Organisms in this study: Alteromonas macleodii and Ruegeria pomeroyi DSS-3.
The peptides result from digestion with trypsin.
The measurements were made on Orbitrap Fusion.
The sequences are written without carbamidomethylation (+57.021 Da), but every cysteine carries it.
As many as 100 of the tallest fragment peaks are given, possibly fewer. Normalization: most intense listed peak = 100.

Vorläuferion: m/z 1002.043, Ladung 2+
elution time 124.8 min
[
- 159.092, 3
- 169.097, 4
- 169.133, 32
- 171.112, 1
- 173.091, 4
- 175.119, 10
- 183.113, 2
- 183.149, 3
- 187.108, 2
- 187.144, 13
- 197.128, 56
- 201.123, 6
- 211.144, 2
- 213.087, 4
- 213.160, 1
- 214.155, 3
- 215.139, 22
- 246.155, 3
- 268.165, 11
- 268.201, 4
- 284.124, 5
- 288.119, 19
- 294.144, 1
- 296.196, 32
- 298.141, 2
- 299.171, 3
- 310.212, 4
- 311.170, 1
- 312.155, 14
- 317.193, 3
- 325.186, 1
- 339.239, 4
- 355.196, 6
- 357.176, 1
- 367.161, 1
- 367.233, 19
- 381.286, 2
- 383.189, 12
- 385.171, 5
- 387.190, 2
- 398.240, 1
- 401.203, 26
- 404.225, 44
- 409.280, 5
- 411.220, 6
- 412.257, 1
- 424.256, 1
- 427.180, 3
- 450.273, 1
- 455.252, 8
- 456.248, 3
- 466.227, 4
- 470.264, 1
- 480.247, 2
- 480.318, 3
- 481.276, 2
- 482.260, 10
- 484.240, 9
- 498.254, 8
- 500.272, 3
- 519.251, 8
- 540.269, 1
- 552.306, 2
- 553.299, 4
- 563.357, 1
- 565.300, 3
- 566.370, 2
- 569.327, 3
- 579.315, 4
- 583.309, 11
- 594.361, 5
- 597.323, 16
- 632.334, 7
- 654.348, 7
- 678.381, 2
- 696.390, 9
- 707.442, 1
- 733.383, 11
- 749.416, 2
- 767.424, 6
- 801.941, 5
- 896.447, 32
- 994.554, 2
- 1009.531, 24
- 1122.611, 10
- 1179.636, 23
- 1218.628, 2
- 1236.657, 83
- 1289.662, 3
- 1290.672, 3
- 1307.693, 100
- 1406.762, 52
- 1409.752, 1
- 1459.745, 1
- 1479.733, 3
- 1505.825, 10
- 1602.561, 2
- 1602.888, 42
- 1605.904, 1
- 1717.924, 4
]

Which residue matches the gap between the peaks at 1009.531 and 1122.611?
It works out to 113.080, which fits leucine or isoleucine (L/I) (residue mass 113.084).

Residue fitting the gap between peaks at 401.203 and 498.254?
It works out to 97.051, which fits proline (P) (residue mass 97.053).

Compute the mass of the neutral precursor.
Neutral mass = 2 × (m/z − 1.00728) = 2002.071 Da.

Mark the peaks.
mz,ion
175.119,y1
246.155,y2
317.193,y3
404.225,y4
519.251,y5
632.334,y6
733.383,y7
896.447,y8
1009.531,y9
1122.611,y10
1179.636,y11
1236.657,y12
1307.693,y13
654.348,y13 2+
1406.762,y14
1505.825,y15
1602.888,y16
801.941,y16 2+
215.139,b2
401.203,b4
498.254,b5
597.323,b6
696.390,b7
767.424,b8
994.554,b11
553.299,y10-NH3 2+
1290.672,y13-NH3
197.128,b2-H2O
268.165,b3-H2O
383.189,b4-H2O
480.247,b5-H2O
579.315,b6-H2O
678.381,b7-H2O
749.416,b8-H2O
187.144,a2
470.264,a5
569.327,a6
171.112,internal-VA
173.091,internal-TA
213.087,internal-DP
284.124,internal-ADP
288.119,internal-TAD
296.196,internal-PVV
299.171,internal-AGGL
312.155,internal-DPV
367.233,internal-PVVA
385.171,internal-TADP
387.190,internal-LDSA
411.220,internal-DPVV
424.256,internal-PVVAG
481.276,internal-PVVAGG

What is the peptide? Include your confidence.
ITADPVVAGGLIYTLDSAAR (99%)

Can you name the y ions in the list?
y1, y2, y3, y4, y5, y6, y7, y8, y9, y10, y11, y12, y13, y14, y15 and y16.